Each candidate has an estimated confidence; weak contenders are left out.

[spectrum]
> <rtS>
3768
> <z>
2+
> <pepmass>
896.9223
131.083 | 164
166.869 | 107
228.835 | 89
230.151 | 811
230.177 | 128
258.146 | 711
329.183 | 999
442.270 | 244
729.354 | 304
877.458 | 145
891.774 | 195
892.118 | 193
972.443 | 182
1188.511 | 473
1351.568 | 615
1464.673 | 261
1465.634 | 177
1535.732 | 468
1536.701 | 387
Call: [+57.0215]-TVAIYSEQDTGQMHR (confidence 0.35)
Observed mass: 1791.830 Da
Explained peaks: y_6 at 729.354 | y_8 at 972.443 | y_10 at 1188.511 | y_11 at 1351.568 | y_12 at 1464.673 | y_13 at 1535.732 | b_2 at 258.146 | b_3 at 329.183 | b_4 at 442.270 | a_1 at 131.083 | a_2 at 230.151

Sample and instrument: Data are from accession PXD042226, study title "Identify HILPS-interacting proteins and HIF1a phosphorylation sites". Origin (species): Homo sapiens. The sample: material: RNA pull-down eluate; treatment: bait: biotinylated sense HILPS RNA. Peptides were generated by digestion with trypsin. The instrument in this experiment was Q Exactive; ions were fragmented by HCD.